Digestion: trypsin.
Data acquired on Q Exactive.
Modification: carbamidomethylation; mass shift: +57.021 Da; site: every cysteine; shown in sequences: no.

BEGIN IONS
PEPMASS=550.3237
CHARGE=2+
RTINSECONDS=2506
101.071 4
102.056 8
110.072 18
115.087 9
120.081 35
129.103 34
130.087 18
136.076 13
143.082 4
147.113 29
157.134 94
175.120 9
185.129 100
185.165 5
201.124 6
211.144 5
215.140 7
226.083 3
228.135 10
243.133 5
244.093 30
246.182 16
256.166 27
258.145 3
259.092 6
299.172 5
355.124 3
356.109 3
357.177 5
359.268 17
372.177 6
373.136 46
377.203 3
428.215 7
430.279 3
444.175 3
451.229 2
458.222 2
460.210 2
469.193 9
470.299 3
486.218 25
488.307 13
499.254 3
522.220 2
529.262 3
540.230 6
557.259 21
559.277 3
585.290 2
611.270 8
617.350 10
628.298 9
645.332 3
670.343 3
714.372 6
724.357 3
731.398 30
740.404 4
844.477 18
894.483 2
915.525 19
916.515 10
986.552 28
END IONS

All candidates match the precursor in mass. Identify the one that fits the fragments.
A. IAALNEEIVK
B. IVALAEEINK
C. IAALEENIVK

Select A (IAALNEEIVK). How many b and y ions match? 11 for A, 2 for B and 9 for C.

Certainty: confident
Peak labels: 102.056: Imm-E, 115.087: internal-AA-CO, 129.103: y1-H2O, 130.087: y1-NH3, 143.082: internal-AA, 147.113: y1, 157.134: a2, 185.129: b2, 215.140: internal-EI-CO, 226.083: internal-NE-H2O, 228.135: internal-LN, 243.133: internal-EI, 244.093: internal-NE, 246.182: y2, 256.166: b3, 259.092: internal-EE, 299.172: internal-ALN, 355.124: internal-NEE-H2O, 357.177: internal-LNE, 359.268: y3, 372.177: internal-EEI, 373.136: internal-NEE, 428.215: internal-ALNE, 470.299: y4-H2O, 486.218: internal-LNEE, 488.307: y4, 617.350: y5, 714.372: y6-NH3, 724.357: b7-NH3, 731.398: y6, 844.477: y7, 915.525: y8, 986.552: y9